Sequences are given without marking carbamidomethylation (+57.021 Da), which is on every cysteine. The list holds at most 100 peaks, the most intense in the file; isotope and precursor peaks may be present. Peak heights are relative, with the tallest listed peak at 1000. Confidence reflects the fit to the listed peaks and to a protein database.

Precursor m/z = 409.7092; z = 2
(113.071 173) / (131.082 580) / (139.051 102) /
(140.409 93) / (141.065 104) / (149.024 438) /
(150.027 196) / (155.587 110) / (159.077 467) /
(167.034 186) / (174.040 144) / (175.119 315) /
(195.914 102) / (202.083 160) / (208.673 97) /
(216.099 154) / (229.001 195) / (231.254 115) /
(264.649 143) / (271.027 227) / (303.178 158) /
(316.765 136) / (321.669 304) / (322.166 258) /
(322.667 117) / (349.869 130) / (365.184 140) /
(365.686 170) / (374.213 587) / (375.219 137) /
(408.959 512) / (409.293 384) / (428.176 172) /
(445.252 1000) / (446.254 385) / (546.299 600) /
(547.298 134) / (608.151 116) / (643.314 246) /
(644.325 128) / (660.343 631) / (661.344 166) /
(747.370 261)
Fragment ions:
a2	131.082
b2-H2O	141.065
b2	159.077
y1	175.119
internal SN	202.083
internal NT	216.099
y5-H2O++	264.649
y2	303.178
y6-H2O++	321.669
y7-H2O++	365.184
y3	374.213
y3 isotope	375.219
b5-NH3	428.176
y4	445.252
y4 isotope	446.254
y5	546.299
y5 isotope	547.298
y6-NH3	643.314
y6	660.343
y6 isotope	661.344
y7	747.370
Putative peptide: ASNTAAQR
Certainty: 0.99
Modifications: none; Molecular formula: C31H55N13O13; Precursor mass error: -0.5 ppm; Explained intensity: 62%; Cleavages seen: 7 of 7; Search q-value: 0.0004; Neutral mass: 817.404 Da

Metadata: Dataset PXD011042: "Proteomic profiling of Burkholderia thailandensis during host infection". The study's record names Homo sapiens and Burkholderia thailandensis. The sample: extract: total lysate (input); fraction: gel band 10. Protease: trypsin. For these measurements the instrument was Q Exactive.